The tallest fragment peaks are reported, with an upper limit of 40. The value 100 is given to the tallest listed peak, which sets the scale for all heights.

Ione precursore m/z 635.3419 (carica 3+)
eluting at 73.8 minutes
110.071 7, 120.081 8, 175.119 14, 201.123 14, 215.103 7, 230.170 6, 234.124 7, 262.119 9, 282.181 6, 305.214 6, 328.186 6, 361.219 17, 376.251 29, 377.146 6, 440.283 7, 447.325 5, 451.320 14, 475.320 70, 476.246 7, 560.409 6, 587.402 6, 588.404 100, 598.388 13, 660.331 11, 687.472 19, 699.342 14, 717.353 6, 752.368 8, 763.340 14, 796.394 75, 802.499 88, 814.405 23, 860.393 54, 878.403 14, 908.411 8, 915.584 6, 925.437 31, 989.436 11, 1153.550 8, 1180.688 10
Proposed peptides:
* [+304.2071]-AVLVDLEPGT[-18.0106]M[+15.9949]DSVR (confidence 80%)
Neutral mass: 1903.004 Da
Ion assignments:
110.071 7 "?", 120.081 8 "?", 175.119 14 "y1", 201.123 14 "?", 215.103 7 "int(VD)", 230.170 6 "?", 234.124 7 "?", 262.119 9 "?", 282.181 6 "?", 305.214 6 "tag ion", 328.186 6 "int(LVD)", 361.219 17 "y3", 376.251 29 "b1", 377.146 6 "?", 440.283 7 "?", 447.325 5 "a2", 451.320 14 "?", 475.320 70 "b2", 476.246 7 "y4", 560.409 6 "a3", 587.402 6 "?", 588.404 100 "b3", 598.388 13 "?", 660.331 11 "?", 687.472 19 "b4", 699.342 14 "y7-CH4SO", 717.353 6 "?", 752.368 8 "?", 763.340 14 "y7", 796.394 75 "y8-CH4SO", 802.499 88 "b5", 814.405 23 "?", 860.393 54 "y8", 878.403 14 "?", 908.411 8 "?", 915.584 6 "b6", 925.437 31 "y9-CH4SO", 989.436 11 "y9", 1153.550 8 "y11-CH4SO", 1180.688 10 "b9-H2O"

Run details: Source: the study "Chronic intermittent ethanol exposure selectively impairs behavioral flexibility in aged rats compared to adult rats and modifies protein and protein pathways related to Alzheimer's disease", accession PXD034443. Species sampled: Rattus norvegicus. Digestion of the proteins employed trypsin. The peptides were measured on Q Exactive HF.